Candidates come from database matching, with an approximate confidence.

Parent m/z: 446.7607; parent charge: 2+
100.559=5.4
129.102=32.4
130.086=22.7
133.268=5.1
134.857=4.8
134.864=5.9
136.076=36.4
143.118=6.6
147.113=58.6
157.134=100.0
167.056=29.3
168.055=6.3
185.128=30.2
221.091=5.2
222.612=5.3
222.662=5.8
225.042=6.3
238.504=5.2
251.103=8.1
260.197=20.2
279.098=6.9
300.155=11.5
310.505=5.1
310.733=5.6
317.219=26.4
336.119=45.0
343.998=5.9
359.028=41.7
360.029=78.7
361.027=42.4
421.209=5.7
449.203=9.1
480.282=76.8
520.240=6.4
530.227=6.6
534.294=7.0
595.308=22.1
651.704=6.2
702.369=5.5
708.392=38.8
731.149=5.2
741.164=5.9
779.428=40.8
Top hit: LALDYGIK
Confidence in the match: 0.50
Alternatives: LAIDYGIK (prob. 0.50)
Leucine and isoleucine cannot be told apart here.
Peak assignments (best match): {"147.113": "y1", "260.197": "y2", "317.219": "y3", "480.282": "y4", "595.308": "y5", "708.392": "y6", "779.428": "y7", "185.128": "b2", "129.102": "y1-H2O", "130.086": "y1-NH3", "157.134": "a2", "221.091": "internal YG", "251.103": "internal DY-CO", "279.098": "internal DY", "300.155": "internal ALD", "336.119": "internal DYG", "449.203": "internal LDYG", "136.076": "immonium Y"}

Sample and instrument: The specimen is from Mus musculus. Peptides were produced with trypsin as the protease. Fragmentation used: HCD.